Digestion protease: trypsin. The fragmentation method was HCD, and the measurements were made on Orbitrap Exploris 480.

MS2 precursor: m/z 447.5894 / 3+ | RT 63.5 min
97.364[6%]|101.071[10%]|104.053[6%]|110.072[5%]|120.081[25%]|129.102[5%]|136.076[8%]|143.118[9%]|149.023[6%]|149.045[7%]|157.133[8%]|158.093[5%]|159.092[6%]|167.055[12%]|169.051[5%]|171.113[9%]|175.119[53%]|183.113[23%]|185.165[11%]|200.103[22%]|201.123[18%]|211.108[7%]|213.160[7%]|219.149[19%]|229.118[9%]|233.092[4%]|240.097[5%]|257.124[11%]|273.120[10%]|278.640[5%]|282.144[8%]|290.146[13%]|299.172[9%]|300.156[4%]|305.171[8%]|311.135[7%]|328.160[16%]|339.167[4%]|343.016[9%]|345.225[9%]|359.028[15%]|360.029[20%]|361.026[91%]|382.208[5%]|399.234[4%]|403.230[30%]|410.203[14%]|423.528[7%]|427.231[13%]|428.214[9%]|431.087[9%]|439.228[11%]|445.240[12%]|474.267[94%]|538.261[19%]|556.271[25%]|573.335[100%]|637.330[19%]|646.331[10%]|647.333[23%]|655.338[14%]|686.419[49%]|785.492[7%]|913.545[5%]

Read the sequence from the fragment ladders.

Taking the precursor at m/z 447.5894 with its charge of 3+, we get a neutral mass of 1339.746 Da.

Beginning at water plus a proton (19.018), read the y ions from the C-terminus:
y1 175.119: +156.101 = R
y2 290.146: +115.027 = D
y3 403.230: +113.084 = L/I
y4 474.267: +71.037 = A
y5 573.335: +99.068 = V
y6 686.419: +113.084 = L/I
y7 785.492: +99.073 = V
y8 913.545: +128.053 = Q
From the last y ion up to MH+: 427.21 = an unread stretch

b ions: N-terminus first, starting mass one proton (1.007):
b2 229.118: +228.111 = a gap that may be D + L/I, or E + V, or M + P (this step gives no order)
b3 300.156: +71.038 = A
b4 428.214: +128.058 = Q
b5 556.271: +128.057 = Q
b6 655.338: +99.067 = V

The steps fix [228.111 Da]AQQVLVALDR, where a mass stands for residues that they leave open. Leu and Ile weigh the same, so both are written L.

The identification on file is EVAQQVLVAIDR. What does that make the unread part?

- EV: calculated 228.111, observed 228.111
Calculated mass 1339.746 Da; observed 1339.746 Da.

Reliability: near certain, 99%
Assigned peaks: imm. Q (101.071), VA-CO internal (143.118), y1-NH3 (158.093), VA internal (171.113), y1 (175.119), VL-CO internal (185.165), AQ internal (200.103), a2 (201.123), b2-H2O (211.108), VL internal (213.160), b2 (229.118), QQ internal (257.124), y2-NH3 (273.120), b3-H2O (282.144), y2 (290.146), VAQ internal (299.172), b3 (300.156), AQQ internal (328.160), y3 (403.230), b4-H2O (410.203), VAQQ internal (427.231), b4 (428.214), y4 (474.267), b5-H2O (538.261), b5 (556.271), y5 (573.335), b6-H2O (637.330), b6 (655.338), y6 (686.419), y7 (785.492), y8 (913.545)